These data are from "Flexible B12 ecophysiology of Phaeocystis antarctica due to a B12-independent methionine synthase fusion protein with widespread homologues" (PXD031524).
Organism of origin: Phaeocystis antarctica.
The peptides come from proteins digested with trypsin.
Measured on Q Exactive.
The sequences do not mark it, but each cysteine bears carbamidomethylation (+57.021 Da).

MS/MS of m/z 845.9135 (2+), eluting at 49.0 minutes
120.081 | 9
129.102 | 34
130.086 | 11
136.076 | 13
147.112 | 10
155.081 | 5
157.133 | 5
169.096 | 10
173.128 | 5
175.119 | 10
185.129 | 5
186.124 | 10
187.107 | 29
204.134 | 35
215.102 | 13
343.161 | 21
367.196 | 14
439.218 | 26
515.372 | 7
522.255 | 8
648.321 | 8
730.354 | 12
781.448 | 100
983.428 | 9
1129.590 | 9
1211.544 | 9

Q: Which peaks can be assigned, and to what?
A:
147.112 → y1 +K
204.134 → y2 +G
367.196 → y3 +Y
215.102 → b2 +DV
343.161 → b3 +Q
983.428 → b8
1211.544 → b10 +VE
129.102 → y1-H2O
130.086 → y1-NH3
186.124 → y2-H2O
730.354 → y12-NH3(2+)
187.107 → a2
120.081 → imm F
136.076 → imm Y

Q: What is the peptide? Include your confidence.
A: DVQFNNHQVELYGK
ID confidence: 99%

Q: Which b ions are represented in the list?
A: b2, b3, b8 and b10.